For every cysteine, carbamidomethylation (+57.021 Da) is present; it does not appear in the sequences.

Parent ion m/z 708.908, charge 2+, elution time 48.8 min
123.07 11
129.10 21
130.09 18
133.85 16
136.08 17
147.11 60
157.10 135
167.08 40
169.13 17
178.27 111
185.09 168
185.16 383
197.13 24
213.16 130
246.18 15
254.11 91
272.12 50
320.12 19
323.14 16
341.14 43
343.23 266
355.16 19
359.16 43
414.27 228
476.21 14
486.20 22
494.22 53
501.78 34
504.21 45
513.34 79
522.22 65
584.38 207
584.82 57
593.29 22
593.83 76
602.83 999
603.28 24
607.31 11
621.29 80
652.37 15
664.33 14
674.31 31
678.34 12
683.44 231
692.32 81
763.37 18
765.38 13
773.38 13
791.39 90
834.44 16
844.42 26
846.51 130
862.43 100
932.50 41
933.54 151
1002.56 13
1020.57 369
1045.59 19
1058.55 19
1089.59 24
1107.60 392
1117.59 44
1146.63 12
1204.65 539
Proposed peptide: LVPSSSYVAVAPVK (near certain)
Molecular formula: C66H109N15O19 | Monoisotopic mass: 1415.8024 Da | Bonds covered: 13 of 13 | Source protein: Calcium-transporting ATPase (ATP2B4, A0A096MSR2) | Position in protein: 1133-1146 | Neutral mass: 1415.801 Da | Stretches of unproven order: none
Explained peaks: [(129.10, "y1-H2O"), (130.09, "y1-NH3"), (136.08, "imm Y"), (147.11, "y1"), (157.10, "PS-CO internal"), (167.08, "PS-H2O internal"), (169.13, "VP-CO internal"), (185.09, "PS internal"), (185.16, "a2"), (197.13, "VP internal"), (213.16, "b2"), (246.18, "y2"), (343.23, "y3"), (359.16, "PSSS internal"), (414.27, "y4"), (501.78, "y10-H2O^2"), (513.34, "y5"), (522.22, "PSSSY internal"), (584.38, "y6"), (593.83, "y12-H2O^2"), (602.83, "y12^2"), (621.29, "PSSSYV internal"), (652.37, "y13^2"), (683.44, "y7"), (846.51, "y8"), (933.54, "y9"), (1002.56, "y10-H2O"), (1020.57, "y10"), (1089.59, "y11-H2O"), (1107.60, "y11"), (1204.65, "y12")]
Likely also present: GDVTITNDGATILK, charge 2, m/z 709.38; its peaks: b3 272.12, y9 932.50, y10 1045.59, y11 1146.63

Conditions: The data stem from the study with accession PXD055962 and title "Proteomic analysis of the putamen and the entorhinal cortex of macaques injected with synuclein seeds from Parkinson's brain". Conditions of this sample: organism: Papio (baboon). Proteins were proteolysed with trypsin. Tandem mass spectra were obtained on Orbitrap Fusion Lumos by means of HCD fragmentation.